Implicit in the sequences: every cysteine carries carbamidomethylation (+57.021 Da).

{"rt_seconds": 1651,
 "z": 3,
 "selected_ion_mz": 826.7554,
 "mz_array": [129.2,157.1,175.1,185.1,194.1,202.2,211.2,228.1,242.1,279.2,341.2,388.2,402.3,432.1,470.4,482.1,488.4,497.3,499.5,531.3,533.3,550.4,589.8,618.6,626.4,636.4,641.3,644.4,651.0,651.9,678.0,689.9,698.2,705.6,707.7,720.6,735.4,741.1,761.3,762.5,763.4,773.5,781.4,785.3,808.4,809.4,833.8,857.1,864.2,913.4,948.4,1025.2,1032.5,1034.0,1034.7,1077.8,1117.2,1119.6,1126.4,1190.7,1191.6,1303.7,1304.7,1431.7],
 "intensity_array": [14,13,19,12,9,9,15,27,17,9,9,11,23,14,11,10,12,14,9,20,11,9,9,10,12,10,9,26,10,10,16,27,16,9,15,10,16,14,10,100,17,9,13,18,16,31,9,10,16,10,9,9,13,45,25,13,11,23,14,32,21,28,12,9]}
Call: VQPSPGSVGTHQLASGGHHIEVQR
Probability correct: 0.99
Close rivals: none
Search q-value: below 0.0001
Neutral mass: 2477.244 Da
Order not shown by the fragments: V1-Q2, P5-S7, T10-H11, G17-H18, V22-Q23
Fragment ions: 1034.0 = y20^2, 1190.7 = y11, 809.4 = b9, 1303.7 = y12, 689.9 = y20^3, 228.1 = b2, 644.4 = y5, 1119.6 = y10, 402.3 = y3, 1191.6 = y11 13C, 531.3 = y4, 175.1 = y1, 864.2 = y16^2, 1077.8 = y21^2, 781.4 = y6, 157.1 = y1-H2O, 1032.5 = y9, 488.4 = y8^2, 1304.7 = y12 13C, 1117.2 = y22-H2O^2, 913.4 = y17^2, 1431.7 = y13, 1025.2 = y20-H2O^2

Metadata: The sample is from Homo sapiens. Experimental condition: run type: fraction series; strain: HCCLM3; material: cultured cells; health: hepatocellular carcinoma; medium: DMEM with 10% fetal bovine serum; extract: whole-cell lysate tryptic peptides, high-pH reversed-phase fractionated; fraction: 4. Enzyme: trypsin. MS instrument: Q Exactive HF | fragmentation: HCD. Expect fragment mass errors of up to 0.5 m/z.